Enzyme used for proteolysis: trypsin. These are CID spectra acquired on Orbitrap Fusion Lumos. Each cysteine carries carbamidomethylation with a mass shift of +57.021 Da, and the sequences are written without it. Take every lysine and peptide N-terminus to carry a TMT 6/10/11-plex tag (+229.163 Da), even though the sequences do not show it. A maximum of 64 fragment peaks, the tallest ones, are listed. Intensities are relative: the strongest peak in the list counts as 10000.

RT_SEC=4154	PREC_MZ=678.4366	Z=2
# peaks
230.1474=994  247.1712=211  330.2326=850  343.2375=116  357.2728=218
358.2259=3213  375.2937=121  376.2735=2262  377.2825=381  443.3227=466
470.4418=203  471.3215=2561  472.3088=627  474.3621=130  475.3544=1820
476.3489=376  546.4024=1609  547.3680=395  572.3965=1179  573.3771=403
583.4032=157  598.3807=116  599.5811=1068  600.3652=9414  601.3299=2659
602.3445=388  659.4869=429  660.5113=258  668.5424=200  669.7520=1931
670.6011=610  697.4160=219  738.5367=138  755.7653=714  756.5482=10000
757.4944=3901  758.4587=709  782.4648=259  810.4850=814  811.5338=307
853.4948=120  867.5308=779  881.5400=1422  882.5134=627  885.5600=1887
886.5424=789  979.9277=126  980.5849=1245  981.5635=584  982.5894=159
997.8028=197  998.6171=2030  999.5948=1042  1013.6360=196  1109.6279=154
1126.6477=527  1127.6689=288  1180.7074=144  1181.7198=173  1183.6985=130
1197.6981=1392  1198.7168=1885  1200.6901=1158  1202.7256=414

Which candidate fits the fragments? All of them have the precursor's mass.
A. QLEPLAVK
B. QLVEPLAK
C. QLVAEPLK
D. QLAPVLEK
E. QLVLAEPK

Option A, QLEPLAVK.

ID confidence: 0.99
What each peak is: y5+ = 756.55 | b3+ = 600.37 | b1+ = 358.23 | b2+ = 471.32 | y1+ = 376.27 | y7+ = 998.62 | y6+ = 885.56 | y2+ = 475.35 | y3+ = 546.40 | b6+ = 881.54 | b7+ = 980.58 | y4++ = 330.23 | b5+ = 810.49 | y6-H2O+ = 867.53 | a2+ = 443.32 | y4+ = 659.49 | y1+ 13C = 377.28 | b4+ = 697.42